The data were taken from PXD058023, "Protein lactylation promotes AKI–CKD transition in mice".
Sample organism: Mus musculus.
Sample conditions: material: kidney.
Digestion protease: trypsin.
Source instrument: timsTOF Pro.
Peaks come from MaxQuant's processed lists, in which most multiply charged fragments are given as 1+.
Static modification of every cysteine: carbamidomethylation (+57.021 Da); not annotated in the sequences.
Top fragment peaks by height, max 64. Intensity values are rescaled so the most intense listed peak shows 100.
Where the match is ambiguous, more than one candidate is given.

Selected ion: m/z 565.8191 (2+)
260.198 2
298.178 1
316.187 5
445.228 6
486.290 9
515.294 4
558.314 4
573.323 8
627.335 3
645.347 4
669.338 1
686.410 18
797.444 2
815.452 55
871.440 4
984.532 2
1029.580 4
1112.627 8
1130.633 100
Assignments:
m/z 260.198: y2
m/z 298.178: b2-18
m/z 316.187: b2
m/z 445.228: b3
m/z 486.290: y4
m/z 515.294: y8^2
m/z 558.314: b4
m/z 573.323: y5
m/z 627.335: b5-18
m/z 645.347: b5
m/z 686.410: y6
m/z 797.444: y7-18
m/z 815.452: y7
m/z 871.440: b7
m/z 984.532: b8
m/z 1029.580: y8
m/z 1130.633: precursor
ID: TK(+86.04)ELSPELK (fairly high, 90%)
Mods: hydroxyisobutyrylation on K2
Precursor error: +0.5 ppm
Explained intensity: 96%
Bonds covered: 7 of 8
Precursor neutral mass: 1129.624 Da
Order not shown by the fragments: P6-E7